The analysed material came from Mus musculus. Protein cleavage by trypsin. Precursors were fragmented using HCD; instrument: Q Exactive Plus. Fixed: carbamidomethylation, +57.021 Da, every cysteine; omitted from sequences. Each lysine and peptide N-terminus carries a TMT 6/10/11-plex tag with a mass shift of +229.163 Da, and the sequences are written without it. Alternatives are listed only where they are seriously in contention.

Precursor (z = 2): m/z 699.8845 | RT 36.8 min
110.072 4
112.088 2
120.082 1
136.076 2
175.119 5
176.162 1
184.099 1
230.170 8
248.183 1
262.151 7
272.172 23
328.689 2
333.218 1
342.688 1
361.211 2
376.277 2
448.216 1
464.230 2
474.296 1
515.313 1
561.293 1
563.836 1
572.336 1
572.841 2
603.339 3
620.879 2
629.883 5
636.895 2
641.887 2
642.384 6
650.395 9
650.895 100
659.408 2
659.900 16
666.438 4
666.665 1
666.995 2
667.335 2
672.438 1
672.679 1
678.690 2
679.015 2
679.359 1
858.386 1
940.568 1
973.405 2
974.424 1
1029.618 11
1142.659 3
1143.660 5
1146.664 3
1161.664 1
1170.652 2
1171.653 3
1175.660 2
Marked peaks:
y1 +R	175.119
y2 +P	272.172
b1 +M	361.211
b2 +L	474.296
b3 +E	603.339
b5-H3PO4	1029.618
b5-H3PO4^2+	515.313
b6-H3PO4^2+	563.836
a1	333.218
precursor-H3PO4^2+	650.895
imm R-NH3	112.088
cleaved tag	230.170
Matches:
1. MLEKS(+79.97)PR	near certain
Elemental formula: C52[13C]8H106N13[15N]2O18PS | Calculated mass: 1397.7508 Da | Error: +2.6 ppm | Backbone bonds with an ion: 5 of 6 | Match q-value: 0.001 | Source protein: Pyridoxal-dependent decarboxylase domain-containing protein 1 (Pdxdc1, Q99K01) | Species: Mus musculus | Order not shown by the fragments: K4-S5